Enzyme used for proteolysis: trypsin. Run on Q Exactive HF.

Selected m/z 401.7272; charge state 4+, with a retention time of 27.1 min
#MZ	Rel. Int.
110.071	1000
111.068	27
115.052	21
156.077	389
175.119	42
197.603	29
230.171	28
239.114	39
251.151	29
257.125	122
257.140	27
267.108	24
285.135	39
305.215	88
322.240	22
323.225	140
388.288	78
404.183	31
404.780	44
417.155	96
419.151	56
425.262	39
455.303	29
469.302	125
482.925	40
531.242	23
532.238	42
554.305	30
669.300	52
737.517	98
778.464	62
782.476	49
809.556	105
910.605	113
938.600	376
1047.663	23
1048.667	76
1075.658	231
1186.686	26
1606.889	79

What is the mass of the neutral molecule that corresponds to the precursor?
Neutral mass: 1602.880 Da; formula: (m/z − 1.00728) × 4.

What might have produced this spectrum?
(+304.21)-K(+304.21)AEHIC(+57.02)TH
Estimated probability: 99%

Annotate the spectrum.
156.077,y1
257.125,y2
417.155,y3
737.517,b1
404.780,b2 2+
469.302,b3 2+
239.114,y2-H2O
251.151,internal-HI
267.108,internal-EH
110.071,imm H
305.215,intact tag

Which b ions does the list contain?
b1, b2 and b3.